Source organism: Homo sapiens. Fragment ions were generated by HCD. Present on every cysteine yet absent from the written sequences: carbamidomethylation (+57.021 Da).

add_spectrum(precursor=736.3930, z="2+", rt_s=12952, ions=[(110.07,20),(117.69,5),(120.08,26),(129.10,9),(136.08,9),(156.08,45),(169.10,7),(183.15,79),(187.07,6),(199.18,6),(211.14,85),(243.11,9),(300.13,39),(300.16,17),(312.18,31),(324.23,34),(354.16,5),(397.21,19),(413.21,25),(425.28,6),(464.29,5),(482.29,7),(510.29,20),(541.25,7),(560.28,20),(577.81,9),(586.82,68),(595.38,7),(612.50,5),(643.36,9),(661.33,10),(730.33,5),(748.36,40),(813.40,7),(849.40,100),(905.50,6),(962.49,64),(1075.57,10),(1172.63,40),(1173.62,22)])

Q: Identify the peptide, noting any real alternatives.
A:
1. ADLPLLTSTFLGSH - high, 99%

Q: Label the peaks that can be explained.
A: 110.07 is immonium H; 120.08 is immonium F; 156.08 is y1; 183.15 is internal-LP-CO; 187.07 is b2; 211.14 is internal-LP; 243.11 is y2; 300.13 is y3; 300.16 is b3; 324.23 is internal-LPL; 397.21 is b4; 413.21 is y4; 425.28 is internal-PLLT; 482.29 is a5; 510.29 is b5; 560.28 is y5; 577.81 is y11-H2O(2+); 586.82 is y11(2+); 643.36 is y12(2+); 661.33 is y6; 748.36 is y7; 849.40 is y8; 962.49 is y9; 1075.57 is y10; 1172.63 is y11